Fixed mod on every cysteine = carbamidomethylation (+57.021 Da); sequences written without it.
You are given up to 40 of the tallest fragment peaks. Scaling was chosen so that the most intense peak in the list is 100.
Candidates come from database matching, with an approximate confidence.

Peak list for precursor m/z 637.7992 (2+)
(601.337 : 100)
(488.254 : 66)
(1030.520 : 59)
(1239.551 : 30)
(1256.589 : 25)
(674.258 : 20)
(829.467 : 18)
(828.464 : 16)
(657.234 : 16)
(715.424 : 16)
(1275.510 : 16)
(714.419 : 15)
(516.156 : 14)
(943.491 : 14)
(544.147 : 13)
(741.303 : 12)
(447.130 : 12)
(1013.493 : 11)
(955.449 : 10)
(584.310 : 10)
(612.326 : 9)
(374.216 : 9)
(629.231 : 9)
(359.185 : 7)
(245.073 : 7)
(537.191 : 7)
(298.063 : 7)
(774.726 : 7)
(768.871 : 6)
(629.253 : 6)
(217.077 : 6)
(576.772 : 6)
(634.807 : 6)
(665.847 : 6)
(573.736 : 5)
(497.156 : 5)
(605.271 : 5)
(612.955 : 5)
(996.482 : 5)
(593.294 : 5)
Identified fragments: 217.077 is a2; 245.073 is b2; 374.216 is y3; 447.130 is b4; 488.254 is y4; 544.147 is b5-NH3; 584.310 is y5-NH3; 601.337 is y5; 657.234 is b6-NH3; 674.258 is b6; 714.419 is y6; 828.464 is y7; 943.491 is y8; 1013.493 is y9-NH3; 1030.520 is y9
Sequence: DESDNLLNQAR
P(correct): 99%
Not ruled out: nothing close
Molecular formula: C50H83N17O22 | Calculated mass: 1273.5899 Da | Share of listed intensity explained: 60% | Bonds covered: 7 of 10 | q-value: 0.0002 | Taxon: Mus musculus | Observed mass: 1273.584 Da | Residues the ladder does not order: D1-E2, Q9-R11

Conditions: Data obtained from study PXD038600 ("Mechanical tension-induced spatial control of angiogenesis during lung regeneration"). Source organism: Mus musculus. Conditions of this sample: strain: C57BL/6; material: lung; extract: extracellular matrix. Digested with trypsin. Acquisition was done on Q Exactive HF.